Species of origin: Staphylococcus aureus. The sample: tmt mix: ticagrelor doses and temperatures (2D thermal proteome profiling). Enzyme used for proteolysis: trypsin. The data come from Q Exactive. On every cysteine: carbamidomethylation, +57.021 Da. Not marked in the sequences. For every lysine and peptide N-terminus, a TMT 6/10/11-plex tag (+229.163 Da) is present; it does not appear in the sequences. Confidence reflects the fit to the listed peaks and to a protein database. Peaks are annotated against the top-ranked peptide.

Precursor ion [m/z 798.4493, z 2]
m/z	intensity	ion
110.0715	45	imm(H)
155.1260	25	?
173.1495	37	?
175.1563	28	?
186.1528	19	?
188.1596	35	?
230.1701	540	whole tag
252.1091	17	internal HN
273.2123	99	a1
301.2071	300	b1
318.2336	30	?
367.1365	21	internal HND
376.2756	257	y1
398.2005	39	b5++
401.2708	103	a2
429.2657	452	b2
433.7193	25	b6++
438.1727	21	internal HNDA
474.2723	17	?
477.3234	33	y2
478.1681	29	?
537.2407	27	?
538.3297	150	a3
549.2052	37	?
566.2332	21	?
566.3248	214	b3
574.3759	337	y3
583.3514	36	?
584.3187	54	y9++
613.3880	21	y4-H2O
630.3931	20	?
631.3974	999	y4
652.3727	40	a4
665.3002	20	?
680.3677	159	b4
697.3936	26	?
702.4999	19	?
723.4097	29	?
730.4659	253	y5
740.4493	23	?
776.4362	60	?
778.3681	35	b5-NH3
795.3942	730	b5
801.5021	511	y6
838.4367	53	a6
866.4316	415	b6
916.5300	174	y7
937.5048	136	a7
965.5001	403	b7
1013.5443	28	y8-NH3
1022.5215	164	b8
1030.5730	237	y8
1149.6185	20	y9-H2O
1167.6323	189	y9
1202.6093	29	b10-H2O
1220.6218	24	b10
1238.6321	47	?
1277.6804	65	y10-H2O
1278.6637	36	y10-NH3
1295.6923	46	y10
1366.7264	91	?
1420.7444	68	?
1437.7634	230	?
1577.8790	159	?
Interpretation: AQHNDAVGPTK
Est. probability: 99%
Other contenders: nothing close
Mods: only the fixed ones | Calculated mass: 1594.8833 Da | Precursor mass error: +0.5 ppm | Matched intensity: 87% | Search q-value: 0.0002 | Taxon: Staphylococcus aureus | Observed mass: 1594.884 Da | Order taken from the database: none